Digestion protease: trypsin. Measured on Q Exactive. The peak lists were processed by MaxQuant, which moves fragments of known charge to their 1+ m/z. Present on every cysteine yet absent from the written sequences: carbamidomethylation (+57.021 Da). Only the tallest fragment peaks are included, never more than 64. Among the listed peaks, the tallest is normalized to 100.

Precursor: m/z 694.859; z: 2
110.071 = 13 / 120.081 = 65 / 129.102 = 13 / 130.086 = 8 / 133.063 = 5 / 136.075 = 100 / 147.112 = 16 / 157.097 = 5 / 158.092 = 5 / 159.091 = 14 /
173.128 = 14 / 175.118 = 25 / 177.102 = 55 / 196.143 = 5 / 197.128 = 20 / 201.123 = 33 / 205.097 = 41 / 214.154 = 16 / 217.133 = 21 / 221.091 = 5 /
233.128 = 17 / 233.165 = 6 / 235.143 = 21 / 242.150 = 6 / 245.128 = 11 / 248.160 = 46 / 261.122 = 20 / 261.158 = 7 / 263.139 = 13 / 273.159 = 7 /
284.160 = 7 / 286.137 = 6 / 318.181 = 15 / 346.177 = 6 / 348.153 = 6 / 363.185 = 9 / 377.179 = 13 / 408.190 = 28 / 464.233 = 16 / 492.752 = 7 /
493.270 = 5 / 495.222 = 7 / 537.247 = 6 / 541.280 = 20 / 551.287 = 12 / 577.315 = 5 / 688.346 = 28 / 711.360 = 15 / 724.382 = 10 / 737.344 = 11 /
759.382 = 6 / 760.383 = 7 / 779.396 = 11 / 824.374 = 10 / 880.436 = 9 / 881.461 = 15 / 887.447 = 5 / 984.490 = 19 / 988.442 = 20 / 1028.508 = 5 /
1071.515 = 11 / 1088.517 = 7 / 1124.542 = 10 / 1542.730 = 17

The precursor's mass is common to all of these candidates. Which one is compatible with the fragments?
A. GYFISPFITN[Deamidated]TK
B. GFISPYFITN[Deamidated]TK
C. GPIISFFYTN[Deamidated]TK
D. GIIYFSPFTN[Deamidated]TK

Candidate B.

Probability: 99%
Identified fragments: 120.081 (imm(F)), 129.102 (y1-H2O), 130.086 (y1-NH3), 136.075 (imm(Y)), 147.112 (y1), 173.128 (internal-IS-CO), 177.102 (a2), 201.123 (internal-IS), 205.097 (b2), 233.128 (internal-PY-CO), 233.165 (internal-FI-CO), 248.160 (y2), 261.122 (internal-PY), 261.158 (internal-FI), 318.181 (b3), 348.153 (internal-SPY), 363.185 (y3), 408.190 (internal-PYF), 464.233 (y4), 492.752 (y8(2+)), 495.222 (internal-SPYF), 577.315 (y5), 724.382 (y6), 737.344 (internal-PYFITN[Deamidated]), 887.447 (y7), 984.490 (y8)